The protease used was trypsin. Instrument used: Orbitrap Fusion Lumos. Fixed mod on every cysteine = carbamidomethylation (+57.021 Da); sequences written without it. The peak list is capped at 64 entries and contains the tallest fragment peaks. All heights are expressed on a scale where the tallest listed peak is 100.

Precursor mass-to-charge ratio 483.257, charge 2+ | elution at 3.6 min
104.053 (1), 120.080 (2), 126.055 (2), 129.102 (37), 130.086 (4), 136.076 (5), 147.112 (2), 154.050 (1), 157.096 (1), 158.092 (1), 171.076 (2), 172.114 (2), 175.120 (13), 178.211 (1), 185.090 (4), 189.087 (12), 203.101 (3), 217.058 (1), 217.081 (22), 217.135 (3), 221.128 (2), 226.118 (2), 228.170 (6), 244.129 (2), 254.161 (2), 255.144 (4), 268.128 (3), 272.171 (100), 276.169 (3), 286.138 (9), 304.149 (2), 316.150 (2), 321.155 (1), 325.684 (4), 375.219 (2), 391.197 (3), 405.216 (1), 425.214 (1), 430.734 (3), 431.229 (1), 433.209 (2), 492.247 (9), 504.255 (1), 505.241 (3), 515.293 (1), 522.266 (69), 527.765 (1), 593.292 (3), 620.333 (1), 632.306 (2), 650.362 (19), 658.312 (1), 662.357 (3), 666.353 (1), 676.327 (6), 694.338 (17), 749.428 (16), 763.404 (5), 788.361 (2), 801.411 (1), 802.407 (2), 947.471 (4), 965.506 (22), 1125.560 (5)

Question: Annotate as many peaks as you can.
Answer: 175.120 y(1); 272.171 y(2); 515.293 y(4); 662.357 y(5); 763.404 y(6); 203.101 b(2); 304.149 b(3); 694.338 b(6); 158.092 y(1)-NH3; 254.161 y(2)-H2O; 255.144 y(2)-NH3; 185.090 b(2)-H2O; 286.138 b(3)-H2O; 433.209 b(4)-H2O; 676.327 b(6)-H2O; 965.506 p; 391.197 int FKD; 492.247 int TFKD; 120.080 immonium F

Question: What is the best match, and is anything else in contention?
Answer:
1. TTTFKDPR, 0.99

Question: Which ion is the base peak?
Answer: Peak at m/z 272.171, assigned y(2): the last 2 residues (PR), charge 1+.

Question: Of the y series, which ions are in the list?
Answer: y1, y2, y4, y5 and y6.

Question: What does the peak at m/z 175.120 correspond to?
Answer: m/z 175.120 is identified as y(1), representing the last residue (R), charge 1+.